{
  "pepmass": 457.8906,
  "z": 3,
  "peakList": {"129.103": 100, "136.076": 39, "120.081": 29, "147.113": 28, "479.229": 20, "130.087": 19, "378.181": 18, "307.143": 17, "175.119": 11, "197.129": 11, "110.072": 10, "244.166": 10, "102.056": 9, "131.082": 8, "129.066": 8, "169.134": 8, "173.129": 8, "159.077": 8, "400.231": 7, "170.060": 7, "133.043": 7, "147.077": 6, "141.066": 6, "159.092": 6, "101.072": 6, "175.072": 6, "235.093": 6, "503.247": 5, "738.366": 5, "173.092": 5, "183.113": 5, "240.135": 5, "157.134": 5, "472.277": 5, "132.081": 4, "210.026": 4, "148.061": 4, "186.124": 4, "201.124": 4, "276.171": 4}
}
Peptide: SSKAEYNLTAC[+57.0215]K (prob. 99%)
Elemental formula: C57H94N16O21S
Monoisotopic mass: 1370.6500 Da
Precursor error: -0.0 ppm
Backbone bonds with an ion: 6 of 11
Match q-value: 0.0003
From protein: Zinc finger protein 800 (Znf800, Q0VEE6)
Species: Mus musculus
Observed mass: 1370.650 Da
Peak labels:
y1-H2O: 129.103
Y immonium: 136.076
y1: 147.113
y4: 479.229
y1-NH3: 130.087
y3: 378.181
y2: 307.143
E immonium: 102.056
C(cam) immonium: 133.043
a2: 147.077
b2: 175.072
b5: 503.247

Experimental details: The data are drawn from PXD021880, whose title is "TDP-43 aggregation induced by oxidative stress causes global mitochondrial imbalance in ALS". Sample origin: Mus musculus. Proteolysis was carried out with trypsin. For these measurements the instrument was Q Exactive HF. Fragment m/z values are singly charged equivalents where a charge could be assigned, and as recorded otherwise.